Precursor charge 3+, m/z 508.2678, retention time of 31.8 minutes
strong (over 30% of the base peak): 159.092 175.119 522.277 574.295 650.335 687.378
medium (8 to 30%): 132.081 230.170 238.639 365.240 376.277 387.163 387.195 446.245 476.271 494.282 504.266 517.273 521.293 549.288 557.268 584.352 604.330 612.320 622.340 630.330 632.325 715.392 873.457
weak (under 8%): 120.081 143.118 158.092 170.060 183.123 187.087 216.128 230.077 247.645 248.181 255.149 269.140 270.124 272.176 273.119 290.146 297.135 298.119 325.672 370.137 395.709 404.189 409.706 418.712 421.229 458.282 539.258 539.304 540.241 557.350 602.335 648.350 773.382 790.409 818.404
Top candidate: [TMT6plex]-EYQWIGLNDR
Reliability: 99%
Runners-up: none
Modified residues: a TMT 6/10/11-plex tag on the N-terminus
Monoisotopic mass: 1521.7779 Da
Mass error: +2.4 ppm
Explained intensity: 63%
Species: Rattus norvegicus
Measured neutral mass: 1521.782 Da
Order taken from the database: E1-Y2
Peak identities:
y1-NH3 158.09
W immonium 159.09
y1 175.12
ND internal 230.08
intact tag 230.17
y2-NH3 273.12
y2 290.15
y3-NH3 387.16
y3 404.19
a2 494.28
b2-H2O 504.27
y4 517.27
b2 522.28
y5-NH3 557.27
y5 574.30
a3 622.34
b3-H2O 632.33
b3 650.34
y6 687.38
b4-H2O 818.40
y7 873.46

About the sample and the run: The sample is from Rattus norvegicus. Conditions of this sample: material: whole brain. Protease: trypsin. Acquisition details: instrument Orbitrap Fusion, fragmentation HCD.